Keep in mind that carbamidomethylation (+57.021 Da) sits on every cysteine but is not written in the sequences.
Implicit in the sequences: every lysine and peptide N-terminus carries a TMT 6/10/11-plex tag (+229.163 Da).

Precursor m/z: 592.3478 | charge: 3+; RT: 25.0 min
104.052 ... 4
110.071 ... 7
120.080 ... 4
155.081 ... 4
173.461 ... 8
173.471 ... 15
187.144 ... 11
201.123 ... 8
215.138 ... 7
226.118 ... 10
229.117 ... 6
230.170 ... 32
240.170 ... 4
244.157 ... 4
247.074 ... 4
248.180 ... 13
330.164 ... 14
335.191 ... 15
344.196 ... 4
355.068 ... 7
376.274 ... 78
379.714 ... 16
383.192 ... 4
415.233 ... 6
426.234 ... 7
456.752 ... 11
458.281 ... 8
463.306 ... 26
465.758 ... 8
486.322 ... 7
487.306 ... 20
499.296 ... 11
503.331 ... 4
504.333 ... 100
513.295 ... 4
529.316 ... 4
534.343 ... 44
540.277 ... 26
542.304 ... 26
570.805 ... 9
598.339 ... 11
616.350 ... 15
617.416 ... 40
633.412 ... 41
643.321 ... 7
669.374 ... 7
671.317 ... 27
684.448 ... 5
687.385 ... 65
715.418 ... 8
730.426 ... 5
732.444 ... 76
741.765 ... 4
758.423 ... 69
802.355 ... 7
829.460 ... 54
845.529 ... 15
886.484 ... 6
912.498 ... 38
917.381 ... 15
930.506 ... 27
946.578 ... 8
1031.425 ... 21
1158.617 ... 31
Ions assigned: y1 +K at 376.274, y2 +Q at 504.333, y3 +I at 617.416, y4 +D at 732.444, y5 +L at 845.529, y6 +T at 946.578, b2 +LD at 458.281, b3 +A at 529.316, b4 +S at 616.350, b5 +A at 687.385, b6 +A at 758.423, b7 +A at 829.460, b8 +T at 930.506, b10 +LD at 1158.617, y2-H2O at 486.322, y2-NH3 at 487.306, y2-NH3^2 at 244.157, y4-NH3 at 715.418, b4-H2O at 598.339, b5-H2O at 669.374, b8-H2O at 912.498, a6 at 730.426, int. TL-CO at 187.144, int. LD-CO at 201.123, int. TL at 215.138, int. LD at 229.117, int. TLD at 330.164, intact tag at 230.170
Candidate peptides: {"LDASAAATLDIQK": 0.99}
Molecular formula: C72[13C]8H137N17[15N]2O25; Calculated mass: 1774.0242 Da; Mass error: -1.5 ppm; Bond coverage: 11 of 12; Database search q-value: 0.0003; Source protein: Transaldolase (CTHT_0013420, G0S1F6); Position in protein: 260-272; Organism: Chaetomium thermophilum; Precursor neutral mass: 1774.022 Da; Stretches of unproven order: L1-D2

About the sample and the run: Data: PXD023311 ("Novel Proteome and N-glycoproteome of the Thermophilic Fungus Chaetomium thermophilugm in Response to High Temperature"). The sample was prepared from Thermochaetoides thermophila. Conditions of this sample: strain: CGMCC 3.17990; material: mycelium; medium: CCM medium; time: 3 days growth; temperature: 30, 50 and 55 °C mixed in one TMT set; fraction: 4. Proteins were proteolysed with trypsin. Which instrument and fragmentation? Q Exactive Plus and HCD.